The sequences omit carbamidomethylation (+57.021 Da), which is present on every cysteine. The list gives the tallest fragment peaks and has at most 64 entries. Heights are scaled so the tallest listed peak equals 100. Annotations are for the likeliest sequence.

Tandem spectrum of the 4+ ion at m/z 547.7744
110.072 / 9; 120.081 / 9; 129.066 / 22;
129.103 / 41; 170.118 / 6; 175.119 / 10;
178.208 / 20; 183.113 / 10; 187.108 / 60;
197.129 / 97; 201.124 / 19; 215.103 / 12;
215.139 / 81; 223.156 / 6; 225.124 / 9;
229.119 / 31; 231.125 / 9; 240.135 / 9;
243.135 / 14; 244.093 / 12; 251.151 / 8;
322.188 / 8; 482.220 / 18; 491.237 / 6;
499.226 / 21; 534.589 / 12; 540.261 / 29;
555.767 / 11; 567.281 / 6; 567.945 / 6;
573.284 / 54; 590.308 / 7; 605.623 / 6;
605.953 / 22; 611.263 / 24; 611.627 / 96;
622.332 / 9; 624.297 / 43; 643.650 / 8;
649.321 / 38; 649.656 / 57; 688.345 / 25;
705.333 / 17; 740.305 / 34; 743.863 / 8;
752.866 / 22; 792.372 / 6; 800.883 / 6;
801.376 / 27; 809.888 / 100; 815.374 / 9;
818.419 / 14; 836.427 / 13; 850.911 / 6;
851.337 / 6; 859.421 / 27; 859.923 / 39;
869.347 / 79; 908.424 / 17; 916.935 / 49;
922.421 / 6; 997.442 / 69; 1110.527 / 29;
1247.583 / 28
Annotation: {"175.119": "y1 +R", "322.188": "y2 +F", "482.220": "y3 +C", "611.263": "y4 +E", "740.305": "y5 +E", "869.347": "y6 +E", "997.442": "y7 +K", "499.226": "y7^2", "1110.527": "y8 +I", "555.767": "y8^2", "1247.583": "y9 +H", "624.297": "y9^2", "688.345": "y10^2 +K", "752.866": "y11^2 +E", "809.888": "y12^2 +N", "540.261": "y12^3", "859.421": "y13^2 +V", "573.284": "y13^3", "916.935": "y14^2 +D", "611.627": "y14^3", "649.321": "y15^3 +L", "243.135": "b2 +EI", "851.337": "y6-H2O", "743.863": "y11-H2O^2", "800.883": "y12-H2O^2", "801.376": "y12-NH3^2", "850.911": "y13-NH3^2", "908.424": "y14-NH3^2", "225.124": "b2-H2O", "215.139": "a2", "187.108": "internal DV-CO", "201.124": "internal LD-CO", "215.103": "internal DV", "223.156": "internal HI-CO", "229.119": "internal LD", "244.093": "internal NE", "251.151": "internal HI", "110.072": "immonium H", "120.081": "immonium F", "649.656": "y15^3 M+1", "859.923": "y13^2 M+1"}
Best match: EILDVNEKHIKEEECFR
Confidence: 0.99
Next best: none in contention
Precursor error: +2.5 ppm
Explained intensity: 78%
Cleavages seen: 15 of 16
Observed mass: 2187.068 Da

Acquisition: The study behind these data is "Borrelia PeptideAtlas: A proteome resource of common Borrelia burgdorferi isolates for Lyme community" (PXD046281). Organism: Borreliella burgdorferi. Sample conditions: run type: fraction series; strain: B31-5A4; extract: total proteome, high pH reversed-phase fractionation; fraction: fraction 10.